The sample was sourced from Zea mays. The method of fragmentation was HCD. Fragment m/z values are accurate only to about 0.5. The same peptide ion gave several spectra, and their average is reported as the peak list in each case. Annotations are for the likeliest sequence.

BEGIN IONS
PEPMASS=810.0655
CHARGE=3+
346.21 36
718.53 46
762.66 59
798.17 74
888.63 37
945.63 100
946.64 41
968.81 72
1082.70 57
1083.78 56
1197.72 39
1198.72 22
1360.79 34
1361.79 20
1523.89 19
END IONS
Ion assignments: 718.53 = y6+ | 888.63 = y8+ | 945.63 = y9+ | 1082.70 = y10+ | 1197.72 = y11+ | 1360.79 = y12+ | 1523.89 = y13+ | 762.66 = y13++ | 798.17 = y14++ | 968.81 = y17++ | 346.21 = b3-H2O+ | 946.64 = y9+ iso1 | 1198.72 = y11+ iso1 | 1361.79 = y12+ iso1
Proposed peptide: FDTEVELAYYDHGGILPYVAR
Estimated probability: 99%
Alternatives: -
PTMs: none; Theoretical neutral mass: 2427.1747 Da; Explained intensity: 92%; Bonds covered: 9 of 20